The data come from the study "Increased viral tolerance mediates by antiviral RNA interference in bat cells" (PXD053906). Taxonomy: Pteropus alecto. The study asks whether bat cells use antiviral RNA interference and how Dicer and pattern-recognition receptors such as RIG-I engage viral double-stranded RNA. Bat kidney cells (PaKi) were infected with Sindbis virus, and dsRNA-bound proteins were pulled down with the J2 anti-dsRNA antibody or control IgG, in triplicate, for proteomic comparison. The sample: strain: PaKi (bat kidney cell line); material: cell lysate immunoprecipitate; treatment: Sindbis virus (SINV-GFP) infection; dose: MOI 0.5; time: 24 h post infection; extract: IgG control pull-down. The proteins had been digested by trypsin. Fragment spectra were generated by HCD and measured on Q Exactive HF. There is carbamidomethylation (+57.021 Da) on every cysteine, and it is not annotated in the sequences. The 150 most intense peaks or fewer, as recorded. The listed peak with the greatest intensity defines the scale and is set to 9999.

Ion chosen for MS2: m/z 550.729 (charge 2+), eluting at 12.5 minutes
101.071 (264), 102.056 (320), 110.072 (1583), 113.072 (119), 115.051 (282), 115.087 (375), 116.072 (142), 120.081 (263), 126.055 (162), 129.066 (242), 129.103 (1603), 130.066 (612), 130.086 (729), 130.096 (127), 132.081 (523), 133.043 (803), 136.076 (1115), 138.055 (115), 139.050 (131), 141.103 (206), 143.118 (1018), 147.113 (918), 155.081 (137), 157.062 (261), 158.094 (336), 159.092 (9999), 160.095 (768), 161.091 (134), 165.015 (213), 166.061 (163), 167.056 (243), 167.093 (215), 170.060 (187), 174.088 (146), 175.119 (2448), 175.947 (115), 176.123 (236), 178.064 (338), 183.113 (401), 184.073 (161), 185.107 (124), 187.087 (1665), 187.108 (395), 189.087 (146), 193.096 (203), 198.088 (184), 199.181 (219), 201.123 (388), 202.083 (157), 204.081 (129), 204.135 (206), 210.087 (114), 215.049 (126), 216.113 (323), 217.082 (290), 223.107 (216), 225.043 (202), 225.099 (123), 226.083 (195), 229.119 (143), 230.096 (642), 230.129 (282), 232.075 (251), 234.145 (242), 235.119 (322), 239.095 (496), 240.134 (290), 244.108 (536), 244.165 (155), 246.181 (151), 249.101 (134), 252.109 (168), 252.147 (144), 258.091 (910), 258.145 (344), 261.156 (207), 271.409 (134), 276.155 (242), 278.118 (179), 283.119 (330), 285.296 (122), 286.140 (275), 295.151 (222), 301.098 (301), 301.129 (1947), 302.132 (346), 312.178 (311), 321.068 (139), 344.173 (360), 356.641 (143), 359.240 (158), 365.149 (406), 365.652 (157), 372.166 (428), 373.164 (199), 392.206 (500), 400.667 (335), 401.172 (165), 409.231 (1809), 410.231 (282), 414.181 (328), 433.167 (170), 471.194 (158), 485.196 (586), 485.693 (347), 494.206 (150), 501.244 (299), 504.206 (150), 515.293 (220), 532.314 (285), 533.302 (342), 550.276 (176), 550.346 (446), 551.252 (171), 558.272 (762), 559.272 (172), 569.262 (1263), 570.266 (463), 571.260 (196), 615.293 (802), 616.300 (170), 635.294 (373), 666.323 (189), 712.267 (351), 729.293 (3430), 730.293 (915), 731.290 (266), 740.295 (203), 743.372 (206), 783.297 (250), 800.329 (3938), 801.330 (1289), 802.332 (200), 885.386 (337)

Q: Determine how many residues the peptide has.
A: A total of 9 residues.

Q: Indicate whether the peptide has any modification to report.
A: No modification to report.

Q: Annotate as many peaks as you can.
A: y(1) +R (175.119), y(2) +H (312.178), y(3) +P (409.231), y(4) +C (569.262), y(5) +C (729.293), y(5)++ (365.149), y(6) +A (800.329), y(6)++ (400.667), b(2) +GG (115.051), b(3) +W (301.129), b(4) +A (372.166), y(1)-NH3 (158.094), y(2)-NH3 (295.151), y(3)-NH3 (392.206), y(4)-H2O (551.252), y(5)-NH3 (712.267), y(6)-NH3 (783.297), y(7)-NH3++ (485.196), b(3)-H2O (283.119), a(4) (344.173), int. AC-CO (204.081), int. GW-CO (216.113), int. CP-CO (230.096), int. AC (232.075), int. PH (235.119), int. GW (244.108), int. CP (258.091), int. CC (321.068), immonium H (110.072), immonium C(cam) (133.043), immonium W (159.092), immonium W isotope (160.095), y(1) isotope (176.123), b(3) isotope (302.132), y(5)++ isotope (365.652), y(6)++ isotope (401.172), y(3) isotope (410.231), y(7)-NH3++ isotope (485.693), y(4) isotope (570.266), y(5) isotope (730.293), y(5) 2nd isotope (731.290), y(6) isotope (801.330), y(6) 2nd isotope (802.332)

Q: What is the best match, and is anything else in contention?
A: GGWACCPHR
Confidence in the match: 0.99